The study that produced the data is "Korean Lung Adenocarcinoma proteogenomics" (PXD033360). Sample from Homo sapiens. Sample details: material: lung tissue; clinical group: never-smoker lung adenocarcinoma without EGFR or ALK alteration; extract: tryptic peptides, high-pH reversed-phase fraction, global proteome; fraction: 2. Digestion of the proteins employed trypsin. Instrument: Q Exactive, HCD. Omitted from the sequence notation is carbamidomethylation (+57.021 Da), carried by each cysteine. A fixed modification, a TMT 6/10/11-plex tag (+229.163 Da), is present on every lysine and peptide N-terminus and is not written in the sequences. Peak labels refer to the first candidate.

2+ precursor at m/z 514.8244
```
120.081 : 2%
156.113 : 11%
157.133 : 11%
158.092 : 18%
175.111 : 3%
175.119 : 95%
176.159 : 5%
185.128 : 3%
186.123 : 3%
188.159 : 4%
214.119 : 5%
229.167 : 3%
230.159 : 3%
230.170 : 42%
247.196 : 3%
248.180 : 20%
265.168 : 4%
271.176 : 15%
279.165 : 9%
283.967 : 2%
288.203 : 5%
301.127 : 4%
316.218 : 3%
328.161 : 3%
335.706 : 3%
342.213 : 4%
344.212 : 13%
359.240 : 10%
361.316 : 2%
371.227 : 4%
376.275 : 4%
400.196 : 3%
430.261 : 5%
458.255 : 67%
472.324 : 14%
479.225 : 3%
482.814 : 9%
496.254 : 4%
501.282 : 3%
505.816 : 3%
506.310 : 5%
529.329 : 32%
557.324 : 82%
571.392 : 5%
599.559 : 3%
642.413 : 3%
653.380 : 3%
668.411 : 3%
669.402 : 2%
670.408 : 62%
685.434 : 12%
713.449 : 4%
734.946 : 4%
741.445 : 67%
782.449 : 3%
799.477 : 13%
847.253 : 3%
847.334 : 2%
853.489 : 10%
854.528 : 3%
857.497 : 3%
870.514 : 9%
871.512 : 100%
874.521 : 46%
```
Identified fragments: 175.119: y1, 557.324: b3, 741.445: b5, 458.255: b2, 670.408: b4, 230.170: cleaved tag, 529.329: a3, 158.092: y1-NH3, 271.176: y2-NH3, 472.324: y4, 344.212: b1, 685.434: y6, 157.133: int(LA-CO), 359.240: y3, 571.392: y5, 506.310: precursor-NH3²⁺, 214.119: int(NV), 430.261: a2, 288.203: y2, 713.449: a5, 342.213: y3-NH3, 186.123: int(NV-CO), 668.411: y6-NH3, 185.128: int(LA), 316.218: a1, 653.380: b4-NH3, 505.816: precursor-H2O²⁺, 854.528: b6, 642.413: a4
ID: NNVLAIR
Confidence: 0.99
PTMs: only the fixed ones; Elemental formula: C42[13C]4H82N13[15N]O12; Calculated mass: 1027.6341 Da; Error: +0.1 ppm; Bond coverage: 6 of 6; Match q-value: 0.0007; Organism: Homo sapiens; Measured neutral mass: 1027.634 Da